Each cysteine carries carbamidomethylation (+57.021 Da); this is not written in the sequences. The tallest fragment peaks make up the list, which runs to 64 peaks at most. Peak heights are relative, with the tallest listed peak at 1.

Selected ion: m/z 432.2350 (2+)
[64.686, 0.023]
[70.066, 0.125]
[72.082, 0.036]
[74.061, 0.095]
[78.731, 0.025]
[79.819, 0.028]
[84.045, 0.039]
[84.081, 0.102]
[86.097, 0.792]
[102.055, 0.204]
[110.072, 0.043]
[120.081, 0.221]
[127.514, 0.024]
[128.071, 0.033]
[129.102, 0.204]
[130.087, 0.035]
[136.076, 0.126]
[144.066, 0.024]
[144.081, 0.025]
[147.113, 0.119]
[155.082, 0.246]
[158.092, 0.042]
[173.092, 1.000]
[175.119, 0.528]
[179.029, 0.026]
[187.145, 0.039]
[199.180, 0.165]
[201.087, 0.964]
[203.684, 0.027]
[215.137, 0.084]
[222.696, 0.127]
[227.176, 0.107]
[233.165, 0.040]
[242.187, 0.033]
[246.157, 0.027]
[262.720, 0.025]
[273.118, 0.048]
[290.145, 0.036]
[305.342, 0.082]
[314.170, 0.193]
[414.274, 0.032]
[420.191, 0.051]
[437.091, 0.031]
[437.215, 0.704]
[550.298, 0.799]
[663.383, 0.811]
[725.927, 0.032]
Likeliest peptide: AELLFDR - confident, 98%
PTMs: none
Elemental formula: C39H62N10O12
Precursor mass error: +0.7 ppm
Bond coverage: 5 of 6
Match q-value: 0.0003
Stretches of unproven order: A1-E2
Explained peaks: 173.092: a2, 201.087: b2, 663.383: y5, 550.298: y4, 86.097: imm L/I, 437.215: y3, 175.119: y1, 120.081: imm F, 102.055: imm E, 314.170: b3, 199.180: int(LL-CO), 227.176: int(LL), 420.191: y3-NH3, 273.118: y2-NH3, 158.092: y1-NH3, 84.045: imm E-H2O, 290.145: y2

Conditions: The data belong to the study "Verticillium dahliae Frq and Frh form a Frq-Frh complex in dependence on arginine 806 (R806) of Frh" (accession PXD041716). Source organism: Verticillium dahliae JR2. Sample details: strain: JR2; material: mycelium; medium: simulated xylem medium; time: 2 days; extract: GFP pull-down eluate. The digesting enzyme was trypsin. Which instrument? Q Exactive HF. Where isotope peaks gave a fragment's charge, it was converted to its singly charged m/z.